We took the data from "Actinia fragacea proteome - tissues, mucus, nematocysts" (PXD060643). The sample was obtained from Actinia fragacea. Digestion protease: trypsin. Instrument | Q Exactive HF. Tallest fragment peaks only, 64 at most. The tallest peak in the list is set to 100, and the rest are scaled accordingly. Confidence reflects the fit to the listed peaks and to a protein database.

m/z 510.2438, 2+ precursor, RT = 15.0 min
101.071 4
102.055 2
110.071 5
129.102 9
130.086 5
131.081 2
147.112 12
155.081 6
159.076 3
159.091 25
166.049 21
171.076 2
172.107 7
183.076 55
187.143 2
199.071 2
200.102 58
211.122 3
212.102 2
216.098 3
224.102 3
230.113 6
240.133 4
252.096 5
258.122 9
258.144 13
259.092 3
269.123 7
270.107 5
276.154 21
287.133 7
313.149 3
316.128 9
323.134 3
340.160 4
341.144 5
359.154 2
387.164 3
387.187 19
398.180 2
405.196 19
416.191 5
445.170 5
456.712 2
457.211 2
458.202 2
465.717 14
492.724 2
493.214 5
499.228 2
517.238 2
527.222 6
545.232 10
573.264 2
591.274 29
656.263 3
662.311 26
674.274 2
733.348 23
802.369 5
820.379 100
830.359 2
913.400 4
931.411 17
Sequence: AQSAAWEEK
Probability: 0.99
Modifications: none | Backbone bonds with an ion: 7 of 8
Interpreted peaks: imm(Q) at 101.071, imm(E) at 102.055, y1-H2O at 129.102, y1-NH3 at 130.086, internal-SA-CO at 131.081, y1 at 147.112, internal-SA at 159.076, imm(W) at 159.091, a2 at 172.107, b2-NH3 at 183.076, b2 at 200.102, internal-SAA-H2O at 212.102, internal-QS at 216.098, internal-SAA at 230.113, internal-AW at 258.122, y2-H2O at 258.144, internal-EE at 259.092, b3-H2O at 269.123, b3-NH3 at 270.107, y2 at 276.154, b3 at 287.133, internal-WE at 316.128, b4-H2O at 340.160, b4-NH3 at 341.144, internal-AWE at 387.164, y3-H2O at 387.187, y3 at 405.196, internal-SAAW at 416.191, internal-WEE at 445.170, internal-AAWE at 458.202, y8-H2O 2+ at 465.717, y4-H2O at 573.264, y4 at 591.274, y5 at 662.311, y6 at 733.348, y7-H2O at 802.369, y7 at 820.379, y8-NH3 at 931.411